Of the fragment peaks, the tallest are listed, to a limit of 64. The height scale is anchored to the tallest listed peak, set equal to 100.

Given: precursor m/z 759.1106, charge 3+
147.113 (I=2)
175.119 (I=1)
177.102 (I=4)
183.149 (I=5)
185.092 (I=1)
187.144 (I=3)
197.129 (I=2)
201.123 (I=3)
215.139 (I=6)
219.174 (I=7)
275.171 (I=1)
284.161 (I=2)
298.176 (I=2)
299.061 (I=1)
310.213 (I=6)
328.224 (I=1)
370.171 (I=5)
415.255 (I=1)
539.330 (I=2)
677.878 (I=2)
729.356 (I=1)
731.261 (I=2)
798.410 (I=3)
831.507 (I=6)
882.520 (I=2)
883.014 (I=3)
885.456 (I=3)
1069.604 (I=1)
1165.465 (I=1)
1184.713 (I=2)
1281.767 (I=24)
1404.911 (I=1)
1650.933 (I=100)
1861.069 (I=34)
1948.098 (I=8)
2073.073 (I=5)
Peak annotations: y1 at 175.119 | internal SP at 185.092 | a2 at 187.144 | b2-H2O at 197.129 | internal LS at 201.123 | b2 at 215.139 | internal LSP at 298.176 | b3-H2O at 310.213 | b3 at 328.224 | internal PGSQ at 370.171 | b4 at 415.255 | y7 at 831.507 | y16^2 at 882.520 | y16^2 13C at 883.014 | y10 at 1184.713 | y11 at 1281.767 | y15 at 1650.933 | y17 at 1861.069 | y18 at 1948.098
First choice: LTLSPLPGSQPPQKPLSLVFR
Confidence: strong
PTMs: none | Chemical formula: C106H175N27O28 | Calculated mass: 2274.3100 Da | Precursor error: -0.0 ppm | Matched intensity: 83% | Backbone bonds with an ion: 9 of 20 | Neutral mass: 2274.310 Da

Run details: The sample is from Mus musculus. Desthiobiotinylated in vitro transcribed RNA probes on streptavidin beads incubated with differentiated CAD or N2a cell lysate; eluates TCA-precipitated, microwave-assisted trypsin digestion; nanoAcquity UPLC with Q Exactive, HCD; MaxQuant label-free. The sample: material: RNA pull-down eluate from differentiated neuronal cell lysate; extract: desthiobiotinylated RNA affinity purification. The digestion used trypsin. The instrument was Q Exactive HF. The software merged each recognised isotope cluster into one peak at charge 1.